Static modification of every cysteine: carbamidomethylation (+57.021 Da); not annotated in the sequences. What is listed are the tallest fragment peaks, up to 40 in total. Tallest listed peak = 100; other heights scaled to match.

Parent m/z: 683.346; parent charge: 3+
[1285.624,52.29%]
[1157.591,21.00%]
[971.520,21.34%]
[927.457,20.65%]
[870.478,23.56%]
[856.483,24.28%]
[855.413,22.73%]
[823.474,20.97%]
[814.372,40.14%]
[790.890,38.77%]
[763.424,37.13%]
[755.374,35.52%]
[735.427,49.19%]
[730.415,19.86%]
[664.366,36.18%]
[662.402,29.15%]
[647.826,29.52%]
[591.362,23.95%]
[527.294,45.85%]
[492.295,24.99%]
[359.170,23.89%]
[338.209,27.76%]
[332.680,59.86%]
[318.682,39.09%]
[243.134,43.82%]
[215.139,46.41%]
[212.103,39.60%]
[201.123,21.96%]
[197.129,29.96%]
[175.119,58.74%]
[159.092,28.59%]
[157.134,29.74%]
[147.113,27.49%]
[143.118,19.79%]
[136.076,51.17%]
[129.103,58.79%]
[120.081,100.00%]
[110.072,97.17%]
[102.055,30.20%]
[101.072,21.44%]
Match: RVAEAHVPNFIFDEFRT
Match confidence: 0.90
Other candidates: none in contention
Molecular formula: C94H138N26O26; Explained intensity: 38%; Bond coverage: 5 of 16; Species: Homo sapiens; Order not shown by the fragments: R1-A5, P8-F10, F12-T17
Peak identities: 102.055 [y1-H2O]; 110.072 [imm(H)]; 120.081 [b2-NH3²⁺]; 332.680 [b6²⁺]; 359.170 [int PNF]; 527.294 [b5]; 735.427 [a7]; 763.424 [b7]; 814.372 [y6]; 927.457 [y7]; 1285.624 [y10]

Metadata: This sample is of Homo sapiens origin. Sample details: material: liver tissue; method: LC-MS/MS, Q Exactive HF. The peptide ions were fragmented by HCD.